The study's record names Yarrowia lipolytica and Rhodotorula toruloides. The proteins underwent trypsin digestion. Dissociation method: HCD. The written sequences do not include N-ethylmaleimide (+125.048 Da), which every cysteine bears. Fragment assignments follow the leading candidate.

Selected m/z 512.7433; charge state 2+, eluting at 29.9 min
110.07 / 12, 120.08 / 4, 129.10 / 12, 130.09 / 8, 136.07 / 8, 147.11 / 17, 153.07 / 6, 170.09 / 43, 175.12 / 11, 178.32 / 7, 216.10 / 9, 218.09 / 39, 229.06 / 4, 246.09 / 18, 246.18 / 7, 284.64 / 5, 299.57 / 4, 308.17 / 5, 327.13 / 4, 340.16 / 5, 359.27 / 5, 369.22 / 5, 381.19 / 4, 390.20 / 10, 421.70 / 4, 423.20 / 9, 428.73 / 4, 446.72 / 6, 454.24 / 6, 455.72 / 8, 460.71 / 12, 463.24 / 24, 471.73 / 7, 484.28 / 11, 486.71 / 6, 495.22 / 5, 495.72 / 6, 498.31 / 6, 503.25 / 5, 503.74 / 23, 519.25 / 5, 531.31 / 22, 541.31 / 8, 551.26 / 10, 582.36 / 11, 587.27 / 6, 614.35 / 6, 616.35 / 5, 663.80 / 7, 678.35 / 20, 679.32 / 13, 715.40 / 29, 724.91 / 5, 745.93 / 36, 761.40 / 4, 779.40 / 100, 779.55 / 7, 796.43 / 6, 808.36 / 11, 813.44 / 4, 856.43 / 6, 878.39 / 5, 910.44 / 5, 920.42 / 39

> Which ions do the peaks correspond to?
y1 +K 147.11; y2 +V 246.18; y3 +I 359.27; y5 +GD 531.31; y6 +M[Oxidation] 678.35; y7 +T 779.40; y7(2+) 390.20; y8 +M 910.44; y8(2+) 455.72; b2 +NM 246.09; y1-H2O 129.10; y1-NH3 130.09; y6-CH4SO 614.35; y7-CH4SO 715.40; y7-H2O(2+) 381.19; y8-H2O(2+) 446.72; b2-NH3 229.06; a2 218.09; precursor-H2O(2+) 503.74

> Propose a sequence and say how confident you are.
NMTM[Oxidation]GDIVK
Match confidence: high, 99%
Runners-up: n/a

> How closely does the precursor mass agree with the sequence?
The calculated value is m/z 512.7437, and the resulting error is -0.8 ppm.

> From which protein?
branched-chain-amino-acid transaminase (AAT19DRAFT_14610, A0A2T0A8C0, Rhodotorula toruloides), residues 369 to 377; it is shared, with other genes numbering 2.

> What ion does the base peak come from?
The ion y7 gives the peak at m/z 779.40; it corresponds to the last 7 residues (TMGDIVK), charge 1+.

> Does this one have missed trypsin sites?
None were missed.